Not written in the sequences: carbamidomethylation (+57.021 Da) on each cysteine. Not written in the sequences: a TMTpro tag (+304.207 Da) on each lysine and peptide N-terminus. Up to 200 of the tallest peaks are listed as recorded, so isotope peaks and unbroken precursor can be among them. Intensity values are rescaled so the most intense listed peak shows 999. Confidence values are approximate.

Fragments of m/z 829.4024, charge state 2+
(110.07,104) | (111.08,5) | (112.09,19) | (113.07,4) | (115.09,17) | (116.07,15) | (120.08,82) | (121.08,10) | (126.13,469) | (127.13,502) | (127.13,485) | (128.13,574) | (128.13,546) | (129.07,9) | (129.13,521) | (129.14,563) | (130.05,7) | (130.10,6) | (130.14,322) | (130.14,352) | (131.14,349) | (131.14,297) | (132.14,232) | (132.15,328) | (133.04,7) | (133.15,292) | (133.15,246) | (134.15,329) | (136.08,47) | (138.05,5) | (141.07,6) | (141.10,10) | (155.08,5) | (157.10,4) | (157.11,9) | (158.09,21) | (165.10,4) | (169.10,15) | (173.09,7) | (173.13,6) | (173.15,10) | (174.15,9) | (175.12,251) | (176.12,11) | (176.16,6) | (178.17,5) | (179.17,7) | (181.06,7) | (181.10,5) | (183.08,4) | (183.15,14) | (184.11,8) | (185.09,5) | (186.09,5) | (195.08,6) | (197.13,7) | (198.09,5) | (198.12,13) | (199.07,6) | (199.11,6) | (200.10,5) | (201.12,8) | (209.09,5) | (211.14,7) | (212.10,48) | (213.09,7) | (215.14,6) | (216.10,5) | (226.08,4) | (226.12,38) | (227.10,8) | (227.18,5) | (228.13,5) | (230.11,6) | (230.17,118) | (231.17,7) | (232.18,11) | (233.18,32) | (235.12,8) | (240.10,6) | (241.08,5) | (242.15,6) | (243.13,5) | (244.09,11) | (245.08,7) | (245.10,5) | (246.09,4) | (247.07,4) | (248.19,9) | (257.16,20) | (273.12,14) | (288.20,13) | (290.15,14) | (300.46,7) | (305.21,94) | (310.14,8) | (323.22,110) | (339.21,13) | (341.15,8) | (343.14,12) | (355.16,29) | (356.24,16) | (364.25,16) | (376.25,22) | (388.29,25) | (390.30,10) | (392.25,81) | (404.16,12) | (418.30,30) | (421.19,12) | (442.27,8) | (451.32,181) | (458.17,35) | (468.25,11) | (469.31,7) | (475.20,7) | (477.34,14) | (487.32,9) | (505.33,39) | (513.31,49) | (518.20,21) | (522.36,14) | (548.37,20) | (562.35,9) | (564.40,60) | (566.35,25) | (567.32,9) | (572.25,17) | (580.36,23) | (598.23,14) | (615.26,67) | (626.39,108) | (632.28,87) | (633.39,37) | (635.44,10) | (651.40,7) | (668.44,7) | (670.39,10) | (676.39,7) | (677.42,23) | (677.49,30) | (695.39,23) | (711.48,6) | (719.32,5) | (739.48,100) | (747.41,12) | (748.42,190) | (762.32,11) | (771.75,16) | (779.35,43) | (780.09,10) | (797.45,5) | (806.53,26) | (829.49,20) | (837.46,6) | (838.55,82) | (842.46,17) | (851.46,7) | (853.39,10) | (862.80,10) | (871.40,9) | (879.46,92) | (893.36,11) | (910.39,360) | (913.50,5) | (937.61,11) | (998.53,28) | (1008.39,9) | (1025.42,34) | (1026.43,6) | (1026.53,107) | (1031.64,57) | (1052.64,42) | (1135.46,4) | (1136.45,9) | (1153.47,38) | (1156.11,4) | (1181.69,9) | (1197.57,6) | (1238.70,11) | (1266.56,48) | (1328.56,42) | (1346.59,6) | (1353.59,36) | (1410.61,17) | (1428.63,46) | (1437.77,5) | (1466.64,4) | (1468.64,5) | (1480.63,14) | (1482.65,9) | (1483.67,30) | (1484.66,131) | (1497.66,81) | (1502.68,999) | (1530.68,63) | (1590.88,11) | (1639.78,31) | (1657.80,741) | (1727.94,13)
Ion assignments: Imm-R-NH3 at 112.09; Imm-F at 120.08; Imm-F M+1 at 121.08; reporter at 126.13; reporter at 127.13; reporter at 127.13; reporter at 128.13; reporter at 128.13; reporter at 129.13; reporter at 129.14; reporter at 130.14; reporter at 130.14; reporter at 131.14; reporter at 131.14; reporter at 132.14; reporter at 132.15; reporter at 133.15; reporter at 133.15; reporter at 134.15; y1-H2O at 157.11; y1-NH3 at 158.09; y1 at 175.12; y1 M+1 at 176.12; y2-NH3 at 273.12; y2 at 290.15; tag ion at 305.21; PNM internal at 343.14; a1 at 364.25; b1 at 392.25; y3-NH3 at 404.16; y3 at 421.19; PNMD internal at 458.17; a2 at 477.34; b2-H2O at 487.32; b2 at 505.33; y4-NH3 at 518.20; y5-NH3 at 615.26; y5 at 632.28; b3 at 633.39; b4 at 748.42; y6-NH3 at 762.32; y6 at 779.35; a5 at 851.46; b5 at 879.46; y7-NH3 at 893.36; y7 at 910.39; a6 at 998.53; y8-NH3 at 1008.39; y8 at 1025.42; b6 at 1026.53; y9-H2O at 1135.46; y9-NH3 at 1136.45; y9 at 1153.47; y10 at 1266.56; p at 1657.80
Peptide call: SIQDMFPNMDR [0.99]
Molecular formula: C64[13C]7H113N17[15N]2O22S2
Calculated monoisotopic mass: 1656.7925 Da
Error: -1.3 ppm
Bond coverage: 9 of 10
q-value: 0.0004
Precursor neutral mass: 1656.790 Da
Residues whose order the peaks leave open: P7-N8

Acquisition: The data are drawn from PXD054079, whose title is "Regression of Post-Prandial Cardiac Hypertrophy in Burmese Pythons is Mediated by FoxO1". The sample under study is from Python bivittatus. Sample details: material: heart ventricle tissue; mixed: pooled feeding timepoints (TMT multiplex). The proteins were cleaved with trypsin. Data were collected on Q Exactive HF-X. Fragments with a clear isotope pattern were recalculated as singly charged ions.